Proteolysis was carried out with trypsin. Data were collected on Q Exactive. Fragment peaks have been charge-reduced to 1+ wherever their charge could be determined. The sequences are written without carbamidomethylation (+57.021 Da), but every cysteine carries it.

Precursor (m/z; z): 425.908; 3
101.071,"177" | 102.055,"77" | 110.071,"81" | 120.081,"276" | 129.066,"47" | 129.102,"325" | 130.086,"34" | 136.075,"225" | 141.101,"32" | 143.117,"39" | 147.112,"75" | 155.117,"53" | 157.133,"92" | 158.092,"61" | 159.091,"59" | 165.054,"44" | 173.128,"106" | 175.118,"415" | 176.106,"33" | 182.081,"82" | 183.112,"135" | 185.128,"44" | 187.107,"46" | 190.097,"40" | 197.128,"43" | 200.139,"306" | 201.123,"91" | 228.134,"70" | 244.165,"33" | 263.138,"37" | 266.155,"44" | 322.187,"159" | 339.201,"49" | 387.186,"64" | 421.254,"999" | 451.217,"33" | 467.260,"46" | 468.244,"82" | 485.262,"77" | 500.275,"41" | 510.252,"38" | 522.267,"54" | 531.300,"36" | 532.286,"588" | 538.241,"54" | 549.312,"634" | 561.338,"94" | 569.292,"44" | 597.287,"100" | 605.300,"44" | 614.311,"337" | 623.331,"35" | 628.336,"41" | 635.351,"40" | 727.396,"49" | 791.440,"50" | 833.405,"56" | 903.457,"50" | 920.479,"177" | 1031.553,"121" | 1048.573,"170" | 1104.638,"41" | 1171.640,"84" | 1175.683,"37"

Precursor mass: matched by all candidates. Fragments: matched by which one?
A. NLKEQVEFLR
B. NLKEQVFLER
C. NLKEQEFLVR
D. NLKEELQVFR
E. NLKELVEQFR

Candidate D: NLKEELQVFR.

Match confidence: 0.99
Fragment assignments:
y3	421.25
y4	549.31
y4-NH3	532.29
y1	175.12
b5	614.31
a2	200.14
imm F	120.08
y7	920.48
imm Q	101.07
y8	1048.57
y2	322.19
y8-NH3	1031.55
b5-NH3	597.29
b4-NH3	468.24
imm E	102.06
b2	228.13
KEE internal	387.19
y1-NH3	158.09
y7-NH3	903.46
y6	791.44
b3-NH3	339.20
b6	727.40
b4-H2O	467.26
y4-H2O	531.30